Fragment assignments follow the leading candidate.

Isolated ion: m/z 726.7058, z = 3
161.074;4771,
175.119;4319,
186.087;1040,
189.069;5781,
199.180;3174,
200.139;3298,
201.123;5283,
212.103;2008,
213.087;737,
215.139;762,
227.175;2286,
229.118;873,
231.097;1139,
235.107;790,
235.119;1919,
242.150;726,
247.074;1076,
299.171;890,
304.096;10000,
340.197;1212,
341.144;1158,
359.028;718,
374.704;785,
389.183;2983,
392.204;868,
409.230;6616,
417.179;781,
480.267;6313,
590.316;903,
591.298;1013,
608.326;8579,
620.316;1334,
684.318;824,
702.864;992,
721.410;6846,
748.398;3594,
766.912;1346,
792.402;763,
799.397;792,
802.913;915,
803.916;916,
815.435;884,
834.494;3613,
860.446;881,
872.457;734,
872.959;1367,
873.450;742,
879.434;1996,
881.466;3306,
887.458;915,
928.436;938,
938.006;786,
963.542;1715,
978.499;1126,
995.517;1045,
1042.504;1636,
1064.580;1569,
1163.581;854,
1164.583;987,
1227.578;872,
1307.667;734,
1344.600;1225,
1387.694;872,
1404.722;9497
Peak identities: {"a2": 161.074, "y1": 175.119, "b2": 189.069, "int LL-CO": 199.180, "int AK": 200.139, "int DI-CO": 201.123, "int PN": 212.103, "int ET-H2O": 213.087, "int LL": 227.175, "int DI": 229.118, "int ET": 231.097, "int PH": 235.119, "int LQ": 242.150, "int MD": 247.074, "b3": 304.096, "int KPN": 340.197, "int PNE": 341.144, "a4": 389.183, "y3-NH3": 392.204, "y3": 409.230, "b4": 417.179, "y4": 480.267, "y5-NH3": 591.298, "y5": 608.326, "int PNETEL": 684.318, "y12^2": 702.864, "y6": 721.410, "y13^2": 766.912, "y7": 834.494, "y16-H2O^2": 872.457, "y16-NH3^2": 872.959, "y16^2": 881.466, "y17^2": 938.006, "y8": 963.542, "y18^2": 995.517, "y9": 1064.580, "y11": 1307.667, "b13": 1344.600, "y12-NH3": 1387.694, "y12": 1404.722}
Proposed sequence: GMDIGTAKPNETELLQAPHR
Posterior probability: 99%
Competing matches: nothing close
PTMs: none | Formula: C92H152N28O31S | Theoretical neutral mass: 2177.0899 Da | Error: +2.6 ppm | Species: Aliivibrio salmonicida | Observed mass: 2177.096 Da | Order not fixed by the main ion series: G1-M2, G5-A7, N10-E11, P18-H19

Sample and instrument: Sample species: Aliivibrio salmonicida LFI1238. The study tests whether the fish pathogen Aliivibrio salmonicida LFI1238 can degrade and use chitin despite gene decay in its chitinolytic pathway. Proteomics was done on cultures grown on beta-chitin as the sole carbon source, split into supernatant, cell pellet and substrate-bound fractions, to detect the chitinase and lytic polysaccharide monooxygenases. The sample: strain: LFI1238; medium: minimal medium with 1% beta-chitin as sole carbon source; time: mid-exponential phase. enzyme=trypsin. MS instrument: Q Exactive | fragmentation: HCD.